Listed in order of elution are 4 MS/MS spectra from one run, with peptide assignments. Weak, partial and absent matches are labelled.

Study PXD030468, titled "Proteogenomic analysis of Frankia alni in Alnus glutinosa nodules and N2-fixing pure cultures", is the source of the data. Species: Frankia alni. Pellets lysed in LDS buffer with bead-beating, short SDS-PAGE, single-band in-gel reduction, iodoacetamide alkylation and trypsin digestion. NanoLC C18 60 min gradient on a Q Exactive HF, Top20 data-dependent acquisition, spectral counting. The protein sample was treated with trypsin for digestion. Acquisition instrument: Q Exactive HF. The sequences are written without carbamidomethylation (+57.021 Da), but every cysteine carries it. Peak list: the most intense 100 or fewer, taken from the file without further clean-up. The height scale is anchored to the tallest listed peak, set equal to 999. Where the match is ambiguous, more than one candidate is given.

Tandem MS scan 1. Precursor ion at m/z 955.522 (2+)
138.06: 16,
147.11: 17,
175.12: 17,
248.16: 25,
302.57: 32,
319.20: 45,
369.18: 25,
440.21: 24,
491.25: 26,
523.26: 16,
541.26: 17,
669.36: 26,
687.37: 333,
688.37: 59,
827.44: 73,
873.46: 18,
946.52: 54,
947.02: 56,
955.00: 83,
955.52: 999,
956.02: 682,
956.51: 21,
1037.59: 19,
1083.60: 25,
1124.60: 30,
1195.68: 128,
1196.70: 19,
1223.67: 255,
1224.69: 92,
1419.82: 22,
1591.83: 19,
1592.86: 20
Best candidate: GAVVRDTGAPISVPVGDATK
Assignment confidence: 0.90
Formula: C82H140N24O28
Bond coverage: 8 of 19
Protein match: ATP synthase subunit beta (atpD, Q0RDB4)
Marked peaks: 147.11 y1, 248.16 y2, 319.20 y3, 369.18 int. PVGD, 440.21 int. PVGDA, 491.25 y5, 541.26 int. PVGDAT, 669.36 y7-H2O, 687.37 y7, 688.37 y7 isotope, 827.44 b9, 873.46 y9, 946.52 prec-H2O++, 947.02 prec-H2O++ isotope, 955.52 prec++, 956.02 prec++ isotope, 956.51 prec++ 2nd isotope, 1037.59 b11, 1083.60 y11, 1124.60 b12, 1195.68 a13, 1223.67 b13, 1419.82 b15, 1591.83 b17

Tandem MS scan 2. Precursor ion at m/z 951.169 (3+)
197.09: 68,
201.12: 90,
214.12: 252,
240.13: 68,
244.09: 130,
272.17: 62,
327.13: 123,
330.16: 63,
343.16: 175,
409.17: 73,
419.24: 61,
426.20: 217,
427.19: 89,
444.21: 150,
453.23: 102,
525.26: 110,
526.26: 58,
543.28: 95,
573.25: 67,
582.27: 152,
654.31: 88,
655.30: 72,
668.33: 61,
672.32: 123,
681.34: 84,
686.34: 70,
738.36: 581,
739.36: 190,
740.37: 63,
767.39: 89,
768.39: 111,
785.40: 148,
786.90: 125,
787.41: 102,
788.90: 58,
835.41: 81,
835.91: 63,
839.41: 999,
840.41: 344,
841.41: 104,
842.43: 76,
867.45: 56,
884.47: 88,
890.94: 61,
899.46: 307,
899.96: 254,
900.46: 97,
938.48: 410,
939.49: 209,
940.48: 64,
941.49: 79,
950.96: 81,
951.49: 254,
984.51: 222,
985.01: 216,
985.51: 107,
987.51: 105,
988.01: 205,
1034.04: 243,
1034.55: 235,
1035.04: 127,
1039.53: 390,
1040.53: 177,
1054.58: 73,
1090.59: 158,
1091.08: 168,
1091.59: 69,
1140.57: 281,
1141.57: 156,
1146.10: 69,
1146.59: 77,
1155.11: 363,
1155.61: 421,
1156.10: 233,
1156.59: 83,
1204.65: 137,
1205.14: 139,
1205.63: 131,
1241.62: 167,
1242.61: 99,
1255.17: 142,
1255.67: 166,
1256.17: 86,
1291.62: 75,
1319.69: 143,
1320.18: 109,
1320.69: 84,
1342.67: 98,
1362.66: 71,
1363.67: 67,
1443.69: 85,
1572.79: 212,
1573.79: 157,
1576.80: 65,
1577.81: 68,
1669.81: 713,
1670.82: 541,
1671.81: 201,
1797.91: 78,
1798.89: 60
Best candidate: VNETVEIVGIKPETTTTTVTGVEMFR
Assignment confidence: 0.90
Formula: C124H207N31O43S
Bond coverage: 20 of 25
Protein match: Elongation factor Tu (tuf, Q0RRS3)
Marked peaks: 197.09 b2-NH3, 201.12 int. TV, 214.12 b2, 244.09 int. NE, 330.16 int. ETV, 343.16 b3, 426.20 b4-H2O, 427.19 b4-NH3, 444.21 b4, 453.23 y3, 525.26 b5-H2O, 526.26 b5-NH3, 543.28 b5, 582.27 y4, 654.31 b6-H2O, 655.30 b6-NH3, 672.32 b6, 681.34 y5, 738.36 y6, 739.36 y6 isotope, 740.37 y6 2nd isotope, 767.39 b7-H2O, 768.39 b7-NH3, 785.40 b7, 835.41 y15++, 835.91 y15++ isotope, 839.41 y7, 840.41 y7 isotope, 841.41 y7 2nd isotope, 867.45 b8-NH3, 884.47 b8, 890.94 y16-NH3++, 899.46 y16++, 899.96 y16++ isotope, 900.46 y16++ 2nd isotope, 938.48 y8, 939.49 y8 isotope, 941.49 b9, 984.51 y18++, 985.01 y18++ isotope, 985.51 y18++ 2nd isotope, 1034.04 y19++, 1034.55 y19++ isotope, 1035.04 y19++ 2nd isotope, 1039.53 y9, 1040.53 y9 isotope, 1054.58 b10, 1090.59 y20++, 1091.08 y20++ isotope, 1091.59 y20++ 2nd isotope, 1140.57 y10, 1141.57 y10 isotope, 1146.10 y21-H2O++, 1146.59 y21-H2O++ isotope, 1155.11 y21++, 1155.61 y21++ isotope, 1156.10 y21++ 2nd isotope, 1156.59 y21++ 3rd isotope, 1204.65 y22++, 1241.62 y11, 1242.61 y11 isotope, 1255.17 y23++, 1255.67 y23++ isotope, 1256.17 y23++ 2nd isotope, 1319.69 y24++, 1342.67 y12, 1669.81 y15, 1670.82 y15 isotope, 1671.81 y15 2nd isotope, 1797.91 y16

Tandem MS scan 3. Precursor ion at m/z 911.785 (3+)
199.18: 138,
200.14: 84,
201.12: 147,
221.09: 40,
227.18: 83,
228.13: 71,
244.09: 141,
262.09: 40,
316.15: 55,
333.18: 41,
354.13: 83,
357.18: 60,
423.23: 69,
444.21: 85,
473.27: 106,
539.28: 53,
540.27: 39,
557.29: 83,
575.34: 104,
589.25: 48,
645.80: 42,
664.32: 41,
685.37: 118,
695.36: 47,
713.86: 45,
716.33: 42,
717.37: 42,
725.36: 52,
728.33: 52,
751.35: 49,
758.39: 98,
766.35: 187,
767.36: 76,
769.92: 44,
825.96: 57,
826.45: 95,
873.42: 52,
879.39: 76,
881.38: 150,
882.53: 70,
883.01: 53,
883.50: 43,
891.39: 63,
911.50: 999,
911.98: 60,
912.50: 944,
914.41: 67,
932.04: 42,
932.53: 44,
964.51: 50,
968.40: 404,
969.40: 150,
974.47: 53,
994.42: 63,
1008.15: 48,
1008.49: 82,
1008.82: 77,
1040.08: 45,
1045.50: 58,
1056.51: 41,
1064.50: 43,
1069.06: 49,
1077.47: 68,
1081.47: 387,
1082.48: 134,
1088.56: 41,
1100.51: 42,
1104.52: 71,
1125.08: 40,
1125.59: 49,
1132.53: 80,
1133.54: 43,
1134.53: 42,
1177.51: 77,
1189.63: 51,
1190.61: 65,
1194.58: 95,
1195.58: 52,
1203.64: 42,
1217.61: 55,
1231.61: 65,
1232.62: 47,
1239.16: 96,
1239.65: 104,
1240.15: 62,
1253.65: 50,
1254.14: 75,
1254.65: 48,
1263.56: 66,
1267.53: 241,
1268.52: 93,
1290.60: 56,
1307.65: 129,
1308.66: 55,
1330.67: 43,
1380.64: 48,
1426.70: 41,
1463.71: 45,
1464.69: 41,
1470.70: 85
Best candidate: NM(ox)ITGAAQMDGAILVVSATDGPMPQTK
Assignment confidence: 0.75
Close rivals: NMITGAAQM(ox)DGAILVVSATDGPMPQTK 0.10
Too few site-determining ions to place the modification firmly.
Protein match: Elongation factor Tu (tuf, Q0RRS3)
Marked peaks, taking the likeliest candidate: 228.13 y4-H2O++, 262.09 b2, 473.27 y4, 713.86 y14-NH3++, 758.39 y7, 769.92 y15-H2O++, 873.42 y8, 974.47 y9, 1045.50 y10, 1056.51 y21-H2O++, 1132.53 y11, 1133.54 y11 isotope, 1177.51 b12, 1231.61 y12, 1232.62 y12 isotope, 1290.60 b13, 1330.67 y13

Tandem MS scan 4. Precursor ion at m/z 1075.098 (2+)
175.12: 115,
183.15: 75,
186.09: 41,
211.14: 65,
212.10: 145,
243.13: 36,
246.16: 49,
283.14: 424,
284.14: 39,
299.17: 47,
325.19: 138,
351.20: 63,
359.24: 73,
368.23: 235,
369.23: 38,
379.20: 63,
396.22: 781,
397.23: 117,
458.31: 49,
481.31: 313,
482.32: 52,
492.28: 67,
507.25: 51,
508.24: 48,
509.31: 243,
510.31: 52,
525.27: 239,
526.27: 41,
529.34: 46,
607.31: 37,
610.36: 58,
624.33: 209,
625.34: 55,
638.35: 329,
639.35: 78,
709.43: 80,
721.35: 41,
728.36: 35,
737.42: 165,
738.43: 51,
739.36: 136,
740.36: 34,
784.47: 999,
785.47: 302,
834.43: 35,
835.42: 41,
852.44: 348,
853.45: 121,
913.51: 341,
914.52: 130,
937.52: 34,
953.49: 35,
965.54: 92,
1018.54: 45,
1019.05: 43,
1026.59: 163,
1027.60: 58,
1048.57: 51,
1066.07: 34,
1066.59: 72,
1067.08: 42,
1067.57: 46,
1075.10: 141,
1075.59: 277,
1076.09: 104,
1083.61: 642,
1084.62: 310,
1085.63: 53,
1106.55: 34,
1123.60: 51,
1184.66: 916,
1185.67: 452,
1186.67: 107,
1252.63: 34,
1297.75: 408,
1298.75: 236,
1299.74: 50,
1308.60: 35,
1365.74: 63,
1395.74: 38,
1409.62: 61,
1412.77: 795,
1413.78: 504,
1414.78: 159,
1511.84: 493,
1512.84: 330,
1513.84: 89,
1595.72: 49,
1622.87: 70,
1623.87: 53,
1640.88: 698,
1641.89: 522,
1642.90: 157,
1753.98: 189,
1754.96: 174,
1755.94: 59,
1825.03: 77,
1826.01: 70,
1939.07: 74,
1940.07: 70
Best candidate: LPNAIEVDITGLEPGTAVLAR
Assignment confidence: 0.99
Formula: C95H161N25O31
Bond coverage: 17 of 20
Protein match: Large ribosomal subunit protein bL25 (rplY, Q0RCD5)
Marked peaks: 175.12 y1, 183.15 a2, 186.09 int. NA, 211.14 b2, 212.10 int. PN, 243.13 int. IE, 246.16 y2, 283.14 int. PNA, 284.14 int. PNA isotope, 299.17 int. NAI, 325.19 b3, 359.24 y3, 368.23 a4, 379.20 b4-NH3, 396.22 b4, 397.23 b4 isotope, 458.31 y4, 481.31 a5, 482.32 a5 isotope, 492.28 b5-NH3, 509.31 b5, 510.31 b5 isotope, 525.27 int. PNAIE, 526.27 int. PNAIE isotope, 529.34 y5, 610.36 a6, 624.33 int. PNAIEV, 625.34 int. PNAIEV isotope, 638.35 b6, 639.35 b6 isotope, 709.43 a7, 737.42 b7, 784.47 y8, 785.47 y8 isotope, 834.43 b8-H2O, 835.42 b8-NH3, 852.44 b8, 853.45 b8 isotope, 913.51 y9, 914.52 y9 isotope, 965.54 b9, 1026.59 y10, 1027.60 y10 isotope, 1048.57 b10-H2O, 1075.10 prec++, 1075.59 prec++ isotope, 1076.09 prec++ 2nd isotope, 1083.61 y11, 1084.62 y11 isotope, 1085.63 y11 2nd isotope, 1123.60 b11, 1184.66 y12, 1185.67 y12 isotope, 1186.67 y12 2nd isotope, 1297.75 y13, 1298.75 y13 isotope, 1299.74 y13 2nd isotope, 1365.74 b13, 1395.74 y14-NH3, 1412.77 y14, 1413.78 y14 isotope, 1414.78 y14 2nd isotope, 1511.84 y15, 1512.84 y15 isotope, 1513.84 y15 2nd isotope, 1622.87 y16-H2O, 1623.87 y16-H2O isotope, 1640.88 y16, 1641.89 y16 isotope, 1642.90 y16 2nd isotope, 1753.98 y17